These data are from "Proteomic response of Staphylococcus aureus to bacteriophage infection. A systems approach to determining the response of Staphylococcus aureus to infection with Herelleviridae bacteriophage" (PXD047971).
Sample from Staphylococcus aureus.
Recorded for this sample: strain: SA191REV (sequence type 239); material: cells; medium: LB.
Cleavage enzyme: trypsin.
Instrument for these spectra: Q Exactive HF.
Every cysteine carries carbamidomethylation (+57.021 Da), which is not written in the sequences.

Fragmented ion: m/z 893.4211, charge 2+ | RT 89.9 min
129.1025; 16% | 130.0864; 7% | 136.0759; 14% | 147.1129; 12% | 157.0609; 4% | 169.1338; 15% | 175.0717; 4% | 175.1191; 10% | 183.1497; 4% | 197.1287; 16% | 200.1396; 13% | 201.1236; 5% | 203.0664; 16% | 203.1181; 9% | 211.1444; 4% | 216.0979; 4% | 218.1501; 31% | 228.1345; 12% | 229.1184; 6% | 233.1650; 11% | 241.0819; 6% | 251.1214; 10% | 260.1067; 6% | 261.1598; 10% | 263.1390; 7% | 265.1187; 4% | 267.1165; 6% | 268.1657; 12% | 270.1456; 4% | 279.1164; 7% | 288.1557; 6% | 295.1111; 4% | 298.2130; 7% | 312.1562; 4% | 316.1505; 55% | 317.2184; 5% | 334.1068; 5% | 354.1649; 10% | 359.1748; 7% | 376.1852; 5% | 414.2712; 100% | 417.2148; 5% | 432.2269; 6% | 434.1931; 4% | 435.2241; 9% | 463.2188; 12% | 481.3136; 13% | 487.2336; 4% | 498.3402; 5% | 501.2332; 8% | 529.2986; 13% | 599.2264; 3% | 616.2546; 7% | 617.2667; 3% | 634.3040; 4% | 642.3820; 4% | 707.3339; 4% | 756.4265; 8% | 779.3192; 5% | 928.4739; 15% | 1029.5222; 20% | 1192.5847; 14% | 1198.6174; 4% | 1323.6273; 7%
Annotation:
| m/z | ion |
|---|---|
| 147.1129 | y1 +K |
| 218.1501 | y2 +A |
| 317.2184 | y3 +V |
| 414.2712 | y4 +P |
| 529.2986 | y5 +D |
| 642.3820 | y6 +L |
| 756.4265 | y7 +N |
| 928.4739 | y9 +GD |
| 1029.5222 | y10 +T |
| 1192.5847 | y11 +Y |
| 1323.6273 | y12 +M |
| 203.0664 | b2 +SD |
| 316.1505 | b3 +L |
| 463.2188 | b4 +F |
| 129.1025 | y1-H2O |
| 130.0864 | y1-NH3 |
| 200.1396 | y2-H2O |
| 201.1236 | y2-NH3 |
| 175.0717 | a2 |
| 288.1557 | a3 |
| 435.2241 | a4 |
| 169.1338 | PV-CO internal |
| 197.1287 | PV internal |
| 228.1345 | NL internal |
| 229.1184 | DL internal |
| 233.1650 | LF-CO internal |
| 251.1214 | FM-CO internal |
| 261.1598 | LF internal |
| 265.1187 | YT internal |
| 267.1165 | MY-CO internal |
| 268.1657 | PVA internal |
| 279.1164 | FM internal |
| 295.1111 | MY internal |
| 312.1562 | DPV internal |
| 376.1852 | DLF internal |
| 136.0759 | Y immonium |
Ranking:
1) SDLFMYTGDNLDPVAK (0.99)
PTMs: none
Molecular formula: C79H120N18O27S
Precursor mass error: -0.8 ppm
Matched intensity: 76%
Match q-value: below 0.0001
Order not fixed by the main ion series: S1-D2, G8-D9